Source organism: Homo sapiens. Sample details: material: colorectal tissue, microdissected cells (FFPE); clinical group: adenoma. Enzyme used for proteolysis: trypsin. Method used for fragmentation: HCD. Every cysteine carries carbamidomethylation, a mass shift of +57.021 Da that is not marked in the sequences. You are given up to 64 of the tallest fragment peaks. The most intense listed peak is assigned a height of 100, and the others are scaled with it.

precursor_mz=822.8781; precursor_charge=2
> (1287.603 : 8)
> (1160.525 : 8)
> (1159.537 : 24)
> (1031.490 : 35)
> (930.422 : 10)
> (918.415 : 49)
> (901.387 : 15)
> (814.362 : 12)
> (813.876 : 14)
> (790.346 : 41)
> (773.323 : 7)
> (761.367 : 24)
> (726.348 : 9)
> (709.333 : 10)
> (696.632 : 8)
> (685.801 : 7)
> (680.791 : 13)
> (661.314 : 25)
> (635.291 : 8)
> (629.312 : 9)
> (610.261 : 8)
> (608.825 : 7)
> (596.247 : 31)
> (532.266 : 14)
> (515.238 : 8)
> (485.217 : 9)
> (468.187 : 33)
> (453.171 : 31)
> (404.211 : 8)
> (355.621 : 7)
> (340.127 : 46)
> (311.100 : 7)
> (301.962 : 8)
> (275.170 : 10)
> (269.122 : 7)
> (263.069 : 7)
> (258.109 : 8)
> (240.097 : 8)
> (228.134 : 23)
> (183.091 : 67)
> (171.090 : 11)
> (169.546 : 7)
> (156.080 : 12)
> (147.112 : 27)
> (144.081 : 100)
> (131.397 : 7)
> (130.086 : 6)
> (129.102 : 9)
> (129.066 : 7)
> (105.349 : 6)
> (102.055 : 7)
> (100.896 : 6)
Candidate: (+42.01)-WEQQLQEEQEQK - confident, 99%
Molecular formula: C70H105N19O27 | Error: -0.7 ppm | Observed mass: 1643.742 Da
Annotation:
* 147.11 = y1+
* 275.17 = y2+
* 404.21 = y3+
* 532.27 = y4+
* 661.31 = y5+
* 790.35 = y6+
* 918.42 = y7+
* 1031.49 = y8+
* 1159.54 = y9+
* 1287.60 = y10+
* 129.10 = y1-H2O+
* 130.09 = y1-NH3+
* 515.24 = y4-NH3+
* 773.32 = y6-NH3+
* 901.39 = y7-NH3+
* 635.29 = y10-H2O++
* 340.13 = b2-H2O+
* 468.19 = b3-H2O+
* 596.25 = b4-H2O+
* 709.33 = b5-H2O+
* 813.88 = prec-H2O++
* 814.36 = prec-NH3++
* 102.06 = imm E